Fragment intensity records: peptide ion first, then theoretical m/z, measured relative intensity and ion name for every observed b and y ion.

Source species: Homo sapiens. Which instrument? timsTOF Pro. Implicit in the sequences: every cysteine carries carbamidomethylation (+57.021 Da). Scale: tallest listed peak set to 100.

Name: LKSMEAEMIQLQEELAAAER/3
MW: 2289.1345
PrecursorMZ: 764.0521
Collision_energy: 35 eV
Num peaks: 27
304.162 85 y2
375.199 53 y3
444.725 5 y8++
446.236 54 y4
508.754 43 y9++
517.256 49 b9++
517.273 34 y5
565.296 61 y10++
581.286 47 b10++
589.301 55 b5
629.325 40 y11++
630.357 39 y6
637.828 100 b11++
660.339 65 b6
701.857 50 b12++
759.400 34 y7
766.378 48 b13++
789.381 11 b7
830.900 49 b14++
888.442 40 y8
920.422 45 b8
1016.501 46 y9
1033.506 28 b9
1129.585 15 y10
1161.564 30 b10
1257.643 11 y11
1274.648 12 b11

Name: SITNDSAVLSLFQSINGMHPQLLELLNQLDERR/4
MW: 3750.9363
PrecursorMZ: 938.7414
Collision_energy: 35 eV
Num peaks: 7
460.263 25 y3
531.241 90 b5
689.310 55 b7
868.986 45 y14++
937.516 100 y15++
988.495 50 b10
1043.559 10 y8

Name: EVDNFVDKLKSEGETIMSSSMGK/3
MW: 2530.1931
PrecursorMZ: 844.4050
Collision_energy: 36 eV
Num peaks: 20
344.145 64 b3
474.227 50 b8++
509.239 82 y5
594.817 95 b10++
605.257 71 b5
702.854 94 b12++
704.325 98 b6
727.311 97 y7
731.365 75 b13++
736.342 89 y14++
846.410 100 b15++
856.932 68 y16++
902.952 61 b16++
941.443 22 y9
963.979 27 y18++
1070.486 94 y10
1094.535 92 y20++
1127.507 9 y11
1152.048 87 y21++
1461.722 50 b13

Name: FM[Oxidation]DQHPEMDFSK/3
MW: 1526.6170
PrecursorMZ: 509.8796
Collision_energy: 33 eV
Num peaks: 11
295.111 58 b2
381.213 70 y3
410.138 24 b3
496.240 100 y4
559.750 80 y9++
617.264 95 y10++
627.281 73 y5
675.255 63 b5
756.323 54 y6
853.376 48 y7
990.435 70 y8

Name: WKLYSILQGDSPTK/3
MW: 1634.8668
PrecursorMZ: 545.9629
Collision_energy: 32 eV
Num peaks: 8
345.213 43 y3
547.272 56 y5
604.294 100 y6
678.361 49 b5
732.352 8 y7
791.445 43 b6
845.436 37 y8
904.529 84 b7

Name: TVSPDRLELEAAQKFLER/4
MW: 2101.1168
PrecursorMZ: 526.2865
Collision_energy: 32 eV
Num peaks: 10
288.155 71 b3
304.162 97 y2
417.246 87 y3
564.314 99 y4
692.409 92 y5
820.468 71 y6
891.505 96 y7
951.508 100 y16++
962.542 85 y8
1011.547 29 b9

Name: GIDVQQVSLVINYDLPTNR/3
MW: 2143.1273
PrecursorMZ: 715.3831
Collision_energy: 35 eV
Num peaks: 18
286.140 78 b3
385.208 27 b4
390.210 35 y3
439.722 24 y7++
487.262 31 y4
513.267 29 b5
600.346 63 y5
641.325 21 b6
715.373 100 y6
740.394 35 b7
827.426 53 b8
878.437 43 y7
940.510 58 b9
992.480 36 y8
1039.578 71 b10
1105.564 21 y9
1204.632 22 y10
1404.748 29 y12

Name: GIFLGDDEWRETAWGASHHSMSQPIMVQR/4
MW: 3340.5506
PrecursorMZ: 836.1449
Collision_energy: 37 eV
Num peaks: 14
318.181 71 b3
431.265 79 b4
533.286 92 y4
725.856 81 y12++
743.423 60 y6
804.890 82 y14++
833.401 72 y15++
867.400 100 b15++
926.441 77 y16++
958.514 26 y8
961.959 56 y17++
1155.055 48 y20++
1192.529 39 b21++
1300.075 57 b23++

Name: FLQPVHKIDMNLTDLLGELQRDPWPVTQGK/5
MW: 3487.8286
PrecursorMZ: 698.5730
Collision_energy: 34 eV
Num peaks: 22
332.193 28 y3
433.241 31 y4
532.309 37 y5
539.806 44 b9++
585.340 34 b5
605.326 4 b10++
629.362 58 y6
662.348 41 b11++
712.886 30 y12++
722.398 65 b6
769.413 32 b13++
777.407 56 y13++
805.918 11 y14++
815.441 43 y7
826.927 100 b14++
862.460 27 y15++
912.494 33 y8
919.002 54 y16++
940.011 12 b16++
976.515 31 y17++
1027.039 30 y18++
1027.521 30 y9